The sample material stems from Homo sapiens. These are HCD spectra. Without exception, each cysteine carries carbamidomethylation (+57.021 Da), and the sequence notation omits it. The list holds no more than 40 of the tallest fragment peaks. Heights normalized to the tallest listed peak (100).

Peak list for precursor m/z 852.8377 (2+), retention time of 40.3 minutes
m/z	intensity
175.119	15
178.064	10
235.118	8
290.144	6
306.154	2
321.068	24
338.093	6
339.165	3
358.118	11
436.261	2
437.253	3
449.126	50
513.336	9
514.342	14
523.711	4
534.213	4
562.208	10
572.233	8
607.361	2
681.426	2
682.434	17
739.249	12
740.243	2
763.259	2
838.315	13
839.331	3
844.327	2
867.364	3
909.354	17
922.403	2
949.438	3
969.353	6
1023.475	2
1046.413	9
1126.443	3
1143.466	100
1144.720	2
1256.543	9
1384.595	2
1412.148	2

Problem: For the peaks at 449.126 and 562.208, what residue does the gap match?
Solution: The distance between the peaks is 113.082, which fits the residue mass of leucine or isoleucine (L/I), 113.084.

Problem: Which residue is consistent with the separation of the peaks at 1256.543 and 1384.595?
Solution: The spacing of 128.052 matches glutamine (Q), whose residue mass is 128.059.

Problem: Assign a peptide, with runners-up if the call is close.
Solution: {"CCQLPHAVCCEDR": 0.99}

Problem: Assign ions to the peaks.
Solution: y1 175.119, internal PH 235.118, y2 290.144, internal PHA 306.154, b2 321.068, b3 449.126, y8++ 523.711, a4 534.213, b4 562.208, y9++ 572.233, y5 739.249, y6 838.315, parent-NH3++ 844.327, b7 867.364, y7 909.354, y8 1046.413, b9 1126.443, y9 1143.466, y10 1256.543, y11 1384.595

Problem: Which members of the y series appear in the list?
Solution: y1, y2, y5, y6, y7, y8, y9, y10 and y11.

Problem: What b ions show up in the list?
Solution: b2, b3, b4, b7 and b9.

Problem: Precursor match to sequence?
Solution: Error in ppm: -1.6 (calculated m/z 852.8391).